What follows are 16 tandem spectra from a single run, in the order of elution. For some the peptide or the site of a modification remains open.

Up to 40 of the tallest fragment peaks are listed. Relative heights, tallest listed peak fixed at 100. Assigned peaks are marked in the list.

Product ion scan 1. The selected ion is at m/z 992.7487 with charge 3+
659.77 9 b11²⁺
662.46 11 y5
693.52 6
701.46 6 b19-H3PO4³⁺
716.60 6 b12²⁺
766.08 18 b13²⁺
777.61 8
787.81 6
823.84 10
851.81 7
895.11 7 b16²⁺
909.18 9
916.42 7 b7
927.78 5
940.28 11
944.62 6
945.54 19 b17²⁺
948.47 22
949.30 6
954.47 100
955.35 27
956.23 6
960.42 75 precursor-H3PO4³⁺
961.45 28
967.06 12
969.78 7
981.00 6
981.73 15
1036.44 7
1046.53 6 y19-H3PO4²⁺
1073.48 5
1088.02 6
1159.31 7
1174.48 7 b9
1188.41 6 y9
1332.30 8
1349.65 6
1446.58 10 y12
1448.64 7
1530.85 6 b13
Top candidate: KREDEEEEEGSIVNGSTT[Phospho]EDEEQTR (0.60); or KREDEEEEEGSIVNGSTTEDEEQT[Phospho]R (0.15); or KREDEEEEEGSIVNGST[Phospho]TEDEEQTR (0.15); or KREDEEEEEGSIVNGS[Phospho]TTEDEEQTR (0.10)
Protein match: Nexilin (Nexn, Q7TPW1)

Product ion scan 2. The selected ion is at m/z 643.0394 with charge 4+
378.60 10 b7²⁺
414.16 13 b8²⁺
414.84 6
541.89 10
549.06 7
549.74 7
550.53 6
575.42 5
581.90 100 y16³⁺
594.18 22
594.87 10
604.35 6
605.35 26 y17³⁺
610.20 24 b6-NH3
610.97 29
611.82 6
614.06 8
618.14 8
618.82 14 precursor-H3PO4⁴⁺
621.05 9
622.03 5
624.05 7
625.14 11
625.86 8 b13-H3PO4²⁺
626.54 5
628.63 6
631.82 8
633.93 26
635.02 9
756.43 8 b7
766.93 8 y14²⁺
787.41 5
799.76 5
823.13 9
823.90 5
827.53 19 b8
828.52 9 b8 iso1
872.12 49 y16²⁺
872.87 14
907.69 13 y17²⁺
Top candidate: TARPNSEAPLS[Phospho]GSEDADDSNKLSK (0.40); or TARPNSEAPLSGS[Phospho]EDADDSNKLSK (0.30); or TARPNSEAPLSGSEDADDSNKLS[Phospho]K (0.10); or TARPNSEAPLSGSEDADDS[Phospho]NKLSK (0.05)
Protein match: Eukaryotic translation initiation factor 5B (Eif5b, Q05D44)

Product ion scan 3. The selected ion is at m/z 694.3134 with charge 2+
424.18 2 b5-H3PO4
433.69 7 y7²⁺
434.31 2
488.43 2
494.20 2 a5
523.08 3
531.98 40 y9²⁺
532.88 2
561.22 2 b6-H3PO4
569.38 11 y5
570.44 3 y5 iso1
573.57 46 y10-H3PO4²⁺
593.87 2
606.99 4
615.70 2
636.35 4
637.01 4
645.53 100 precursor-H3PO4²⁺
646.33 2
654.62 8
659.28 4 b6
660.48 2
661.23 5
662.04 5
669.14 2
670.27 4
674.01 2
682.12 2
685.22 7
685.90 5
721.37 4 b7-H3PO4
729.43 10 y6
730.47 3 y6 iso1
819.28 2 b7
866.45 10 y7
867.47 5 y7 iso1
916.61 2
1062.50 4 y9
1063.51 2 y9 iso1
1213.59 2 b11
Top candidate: SGT[Phospho]PVHC[Carbamidomethyl]PSPIR (0.65); or S[Phospho]GTPVHC[Carbamidomethyl]PSPIR (0.30)
Protein match: BAG family molecular chaperone regulator 3 (Bag3, Q9JLV1)

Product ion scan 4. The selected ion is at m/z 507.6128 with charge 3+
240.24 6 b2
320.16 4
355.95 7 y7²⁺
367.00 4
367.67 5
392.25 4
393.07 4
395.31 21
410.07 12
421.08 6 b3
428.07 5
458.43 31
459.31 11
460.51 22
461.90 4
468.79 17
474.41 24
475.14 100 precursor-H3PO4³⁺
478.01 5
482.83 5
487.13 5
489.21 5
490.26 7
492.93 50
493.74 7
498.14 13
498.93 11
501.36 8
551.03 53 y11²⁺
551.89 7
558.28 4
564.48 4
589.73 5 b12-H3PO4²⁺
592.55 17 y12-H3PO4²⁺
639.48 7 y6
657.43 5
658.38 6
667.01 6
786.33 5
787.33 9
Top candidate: [Gln->pyro-Glu]-QKT[Phospho]PPPVAPKPAVK (0.90)
Precursor mass error: +0.1 ppm | Backbone bonds with an ion: 4 of 13 | Protein match: Synaptopodin-2 (Synpo2, Q91YE8)

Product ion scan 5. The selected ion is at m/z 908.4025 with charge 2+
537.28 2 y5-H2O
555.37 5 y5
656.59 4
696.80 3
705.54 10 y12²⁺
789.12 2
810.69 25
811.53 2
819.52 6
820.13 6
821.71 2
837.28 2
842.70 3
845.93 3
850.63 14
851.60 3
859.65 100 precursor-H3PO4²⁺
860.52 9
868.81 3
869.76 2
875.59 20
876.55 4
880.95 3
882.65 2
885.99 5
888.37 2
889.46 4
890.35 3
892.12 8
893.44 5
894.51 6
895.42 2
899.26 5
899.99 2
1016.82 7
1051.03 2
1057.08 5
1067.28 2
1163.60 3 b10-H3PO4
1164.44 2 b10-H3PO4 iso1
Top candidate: [Gln->pyro-Glu]-QQS[Phospho]PSPIRHS[Phospho]PSPVR (0.45); or [Gln->pyro-Glu]-QQSPS[Phospho]PIRHS[Phospho]PSPVR (0.20); or [Gln->pyro-Glu]-QQS[Phospho]PS[Phospho]PIRHSPSPVR (0.05); or [Gln->pyro-Glu]-QQS[Phospho]PSPIRHSPS[Phospho]PVR (0.05)

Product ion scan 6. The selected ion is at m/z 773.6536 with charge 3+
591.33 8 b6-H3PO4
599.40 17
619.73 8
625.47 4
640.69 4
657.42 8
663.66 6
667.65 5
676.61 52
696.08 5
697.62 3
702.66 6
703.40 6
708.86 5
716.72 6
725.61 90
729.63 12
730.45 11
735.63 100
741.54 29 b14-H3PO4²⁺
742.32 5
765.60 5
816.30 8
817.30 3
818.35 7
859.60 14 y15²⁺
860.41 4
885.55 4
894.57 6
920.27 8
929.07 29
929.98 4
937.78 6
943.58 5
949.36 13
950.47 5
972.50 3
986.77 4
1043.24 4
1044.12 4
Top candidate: SFIS[Phospho]SSPSS[Phospho]PSRAQDHESPR (0.10); or S[Phospho]FISSSPSS[Phospho]PSRAQDHESPR (0.10); or SFISS[Phospho]SPSS[Phospho]PSRAQDHESPR (0.10); or SFIS[Phospho]SSPSSPSRAQDHES[Phospho]PR (0.10)

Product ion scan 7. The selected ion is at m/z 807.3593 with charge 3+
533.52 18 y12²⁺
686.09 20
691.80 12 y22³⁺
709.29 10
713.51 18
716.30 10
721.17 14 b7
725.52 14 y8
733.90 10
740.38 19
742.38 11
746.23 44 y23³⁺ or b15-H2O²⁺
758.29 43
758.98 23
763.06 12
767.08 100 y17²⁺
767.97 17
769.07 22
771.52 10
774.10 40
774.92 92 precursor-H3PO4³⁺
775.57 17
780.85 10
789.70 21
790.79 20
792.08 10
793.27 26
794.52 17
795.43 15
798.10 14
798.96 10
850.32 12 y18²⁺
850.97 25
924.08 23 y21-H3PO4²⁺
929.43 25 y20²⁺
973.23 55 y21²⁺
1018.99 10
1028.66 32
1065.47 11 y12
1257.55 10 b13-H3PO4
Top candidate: IAYQSSAS[Phospho]PPDSAPGSVANGHGGGR (0.50); or IAYQSSASPPDS[Phospho]APGSVANGHGGGR (0.35)
Protein match: Ubiquitin-associated protein 2 (Ubap2, Q91VX2)

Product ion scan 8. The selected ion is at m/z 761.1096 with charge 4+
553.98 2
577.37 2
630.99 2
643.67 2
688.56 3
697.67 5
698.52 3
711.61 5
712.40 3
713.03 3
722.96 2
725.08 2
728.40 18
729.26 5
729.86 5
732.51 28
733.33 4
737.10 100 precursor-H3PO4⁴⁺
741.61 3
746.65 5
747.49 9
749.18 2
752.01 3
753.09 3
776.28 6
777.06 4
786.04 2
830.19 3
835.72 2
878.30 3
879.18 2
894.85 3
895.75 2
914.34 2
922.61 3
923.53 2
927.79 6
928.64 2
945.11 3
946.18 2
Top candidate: [Gln->pyro-Glu]-QGHREPVQGEIAHQPLQPTGPSSRES[Phospho]R (0.30); or [Gln->pyro-Glu]-QGHREPVQGEIAHQPLQPTGPSS[Phospho]RESR (0.25); or [Gln->pyro-Glu]-QGHREPVQGEIAHQPLQPTGPS[Phospho]SRESR (0.25); or [Gln->pyro-Glu]-QGHREPVQGEIAHQPLQPT[Phospho]GPSSRESR (0.10)
Protein match: Histidine-rich calcium-binding protein (Hrc, Q9WVE4)

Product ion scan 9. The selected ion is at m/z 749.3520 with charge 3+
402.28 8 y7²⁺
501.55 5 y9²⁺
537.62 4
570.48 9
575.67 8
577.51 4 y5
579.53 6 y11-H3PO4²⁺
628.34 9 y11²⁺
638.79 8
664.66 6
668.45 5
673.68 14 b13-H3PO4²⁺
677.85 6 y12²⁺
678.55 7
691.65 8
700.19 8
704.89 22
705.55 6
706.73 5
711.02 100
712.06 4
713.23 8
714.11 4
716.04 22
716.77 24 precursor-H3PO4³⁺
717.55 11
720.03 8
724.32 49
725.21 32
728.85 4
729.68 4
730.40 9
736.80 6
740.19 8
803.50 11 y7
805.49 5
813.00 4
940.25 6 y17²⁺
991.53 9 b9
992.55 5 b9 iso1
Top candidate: SLS[Phospho]PAKEVVSS[Phospho]PTPESTTLR (0.50); or S[Phospho]LSPAKEVVSS[Phospho]PTPESTTLR (0.15); or SLS[Phospho]PAKEVVSSPT[Phospho]PESTTLR (0.10); or SLS[Phospho]PAKEVVS[Phospho]SPTPESTTLR (0.05)

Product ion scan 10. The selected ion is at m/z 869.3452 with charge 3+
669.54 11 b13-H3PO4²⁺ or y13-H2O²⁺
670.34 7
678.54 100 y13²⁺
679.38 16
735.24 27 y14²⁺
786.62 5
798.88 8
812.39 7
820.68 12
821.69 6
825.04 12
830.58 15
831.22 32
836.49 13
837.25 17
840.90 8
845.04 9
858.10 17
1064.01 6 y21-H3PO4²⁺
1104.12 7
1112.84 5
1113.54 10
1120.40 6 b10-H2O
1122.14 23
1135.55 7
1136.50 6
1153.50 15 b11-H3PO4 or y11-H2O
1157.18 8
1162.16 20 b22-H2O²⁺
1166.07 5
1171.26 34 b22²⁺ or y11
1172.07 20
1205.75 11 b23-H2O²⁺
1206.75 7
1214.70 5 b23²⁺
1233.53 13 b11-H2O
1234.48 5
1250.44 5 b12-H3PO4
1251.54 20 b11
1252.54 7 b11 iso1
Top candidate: TLS[Phospho]QS[Phospho]SESGTLPSGPPGHTMEVSC[Carbamidomethyl] (0.15); or TLS[Phospho]QSS[Phospho]ESGTLPSGPPGHTMEVSC[Carbamidomethyl] (0.15); or TLSQS[Phospho]S[Phospho]ESGTLPSGPPGHTMEVSC[Carbamidomethyl] (0.15); or TLS[Phospho]QSSES[Phospho]GTLPSGPPGHTMEVSC[Carbamidomethyl] (0.10)

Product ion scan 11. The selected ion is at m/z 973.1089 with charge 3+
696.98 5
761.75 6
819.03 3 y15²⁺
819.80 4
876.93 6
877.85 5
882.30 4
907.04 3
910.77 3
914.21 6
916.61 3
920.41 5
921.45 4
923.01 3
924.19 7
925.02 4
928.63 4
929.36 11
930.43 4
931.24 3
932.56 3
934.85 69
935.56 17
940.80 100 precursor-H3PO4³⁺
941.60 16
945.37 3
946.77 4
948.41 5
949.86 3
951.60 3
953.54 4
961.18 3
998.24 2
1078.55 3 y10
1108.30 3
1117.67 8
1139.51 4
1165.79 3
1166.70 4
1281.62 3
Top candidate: TGEADLSHTSS[Phospho]DDESRAGTPSLVTYLK (0.25); or TGEADLS[Phospho]HTSSDDESRAGTPSLVTYLK (0.20); or TGEADLSHTS[Phospho]SDDESRAGTPSLVTYLK (0.15); or T[Phospho]GEADLSHTSSDDESRAGTPSLVTYLK (0.10)

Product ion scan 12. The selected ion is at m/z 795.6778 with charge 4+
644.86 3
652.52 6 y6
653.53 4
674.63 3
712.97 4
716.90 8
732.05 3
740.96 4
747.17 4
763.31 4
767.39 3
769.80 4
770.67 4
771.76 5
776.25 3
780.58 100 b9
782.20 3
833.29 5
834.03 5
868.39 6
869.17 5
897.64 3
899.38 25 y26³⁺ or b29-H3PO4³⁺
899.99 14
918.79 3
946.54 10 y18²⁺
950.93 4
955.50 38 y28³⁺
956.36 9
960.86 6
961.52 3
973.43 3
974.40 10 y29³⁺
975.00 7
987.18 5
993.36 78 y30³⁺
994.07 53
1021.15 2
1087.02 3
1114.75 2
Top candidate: TTGGPAPVVRPAIAGVATTTSLRADS[Phospho]PPAVIR (0.65); or TTGGPAPVVRPAIAGVATTTS[Phospho]LRADSPPAVIR (0.10); or TTGGPAPVVRPAIAGVATT[Phospho]TSLRADSPPAVIR (0.05); or TTGGPAPVVRPAIAGVATTT[Phospho]SLRADSPPAVIR (0.05)
Protein match: Nascent polypeptide-associated complex subunit alpha, muscle-specific form (Naca, P70670)

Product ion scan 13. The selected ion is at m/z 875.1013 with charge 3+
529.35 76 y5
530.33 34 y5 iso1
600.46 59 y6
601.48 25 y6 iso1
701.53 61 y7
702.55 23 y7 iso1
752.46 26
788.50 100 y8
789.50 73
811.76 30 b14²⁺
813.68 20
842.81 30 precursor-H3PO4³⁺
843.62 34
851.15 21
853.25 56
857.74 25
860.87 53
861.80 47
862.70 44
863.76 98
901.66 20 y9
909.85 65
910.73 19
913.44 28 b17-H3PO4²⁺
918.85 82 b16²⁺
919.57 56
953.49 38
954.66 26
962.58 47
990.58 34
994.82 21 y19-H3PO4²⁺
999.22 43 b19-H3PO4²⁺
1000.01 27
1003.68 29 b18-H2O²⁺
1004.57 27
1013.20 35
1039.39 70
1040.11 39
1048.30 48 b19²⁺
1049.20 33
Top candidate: RPLGNFT[Phospho]PPPTYAETLSTAPVASR (0.55); or RPLGNFTPPPT[Phospho]YAETLSTAPVASR (0.15); or RPLGNFTPPPTYAET[Phospho]LSTAPVASR (0.10); or RPLGNFTPPPTY[Phospho]AETLSTAPVASR (0.05)
Protein match: Synaptopodin (Synpo, Q8CC35)

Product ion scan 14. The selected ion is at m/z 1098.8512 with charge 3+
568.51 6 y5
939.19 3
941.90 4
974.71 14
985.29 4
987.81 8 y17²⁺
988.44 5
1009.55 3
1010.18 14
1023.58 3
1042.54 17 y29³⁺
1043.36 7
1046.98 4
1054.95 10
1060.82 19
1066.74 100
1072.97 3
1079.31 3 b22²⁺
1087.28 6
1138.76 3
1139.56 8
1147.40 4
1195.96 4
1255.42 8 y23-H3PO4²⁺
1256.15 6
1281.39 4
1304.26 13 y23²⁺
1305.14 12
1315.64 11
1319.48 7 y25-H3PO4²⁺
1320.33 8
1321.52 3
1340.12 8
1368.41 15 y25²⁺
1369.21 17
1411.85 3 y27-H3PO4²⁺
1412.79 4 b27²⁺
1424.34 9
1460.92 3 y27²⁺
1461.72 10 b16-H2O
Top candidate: GIGFGQGAGC[Carbamidomethyl]LSTDTGEHLGLQFQQS[Phospho]PKPAR (0.80); or GIGFGQGAGC[Carbamidomethyl]LSTDT[Phospho]GEHLGLQFQQSPKPAR (0.05)
Protein match: Cysteine and glycine-rich protein 3 (Csrp3, P50462)

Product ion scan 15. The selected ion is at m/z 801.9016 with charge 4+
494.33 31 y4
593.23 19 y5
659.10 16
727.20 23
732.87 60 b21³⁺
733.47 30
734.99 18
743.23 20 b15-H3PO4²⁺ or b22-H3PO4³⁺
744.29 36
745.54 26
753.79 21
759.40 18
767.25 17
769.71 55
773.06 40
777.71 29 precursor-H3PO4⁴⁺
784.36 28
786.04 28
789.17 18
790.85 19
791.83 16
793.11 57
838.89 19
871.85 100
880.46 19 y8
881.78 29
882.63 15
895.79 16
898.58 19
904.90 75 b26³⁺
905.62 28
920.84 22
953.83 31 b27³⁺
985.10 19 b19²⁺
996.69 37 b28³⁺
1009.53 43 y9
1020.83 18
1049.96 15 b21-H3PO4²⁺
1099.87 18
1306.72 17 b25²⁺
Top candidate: ARVPTVPPRPGSS[Phospho]LSGSIENLESEAVFEAK (0.25); or ARVPTVPPRPGSSLS[Phospho]GSIENLESEAVFEAK (0.25); or ARVPTVPPRPGS[Phospho]SLSGSIENLESEAVFEAK (0.20); or ARVPT[Phospho]VPPRPGSSLSGSIENLESEAVFEAK (0.10)

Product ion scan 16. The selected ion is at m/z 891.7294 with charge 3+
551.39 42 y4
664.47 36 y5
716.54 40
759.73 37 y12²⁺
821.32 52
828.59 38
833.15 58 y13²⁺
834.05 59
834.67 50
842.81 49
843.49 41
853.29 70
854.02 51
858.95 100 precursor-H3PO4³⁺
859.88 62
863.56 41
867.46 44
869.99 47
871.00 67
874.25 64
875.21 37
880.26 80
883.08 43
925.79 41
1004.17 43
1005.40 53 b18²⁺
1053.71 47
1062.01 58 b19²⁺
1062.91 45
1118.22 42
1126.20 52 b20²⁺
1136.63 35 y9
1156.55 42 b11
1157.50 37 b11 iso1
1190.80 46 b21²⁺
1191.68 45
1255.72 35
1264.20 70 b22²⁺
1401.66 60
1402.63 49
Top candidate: RAGAEGSS[Phospho]NVFSM[Oxidation]FDQTQIQEFK (0.35); or RAGAEGS[Phospho]SNVFSM[Oxidation]FDQTQIQEFK (0.30); or RAGAEGSSNVFS[Phospho]M[Oxidation]FDQTQIQEFK (0.20)
Protein match: Myosin regulatory light chain 11 (Myl11, P97457)

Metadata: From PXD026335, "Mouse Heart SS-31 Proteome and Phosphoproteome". The material is from Mus musculus. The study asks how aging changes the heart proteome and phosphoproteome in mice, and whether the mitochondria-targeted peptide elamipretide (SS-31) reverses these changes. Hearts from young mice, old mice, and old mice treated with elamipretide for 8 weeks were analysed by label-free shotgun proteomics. Conditions of this sample: material: heart; extract: phosphopeptide enrichment (Fe-IMAC); method: LTQ Orbitrap Velos, CID ion trap MS/MS. Digest: trypsin. Peptides were fragmented with CID. Expect fragment mass errors of up to 0.5 m/z.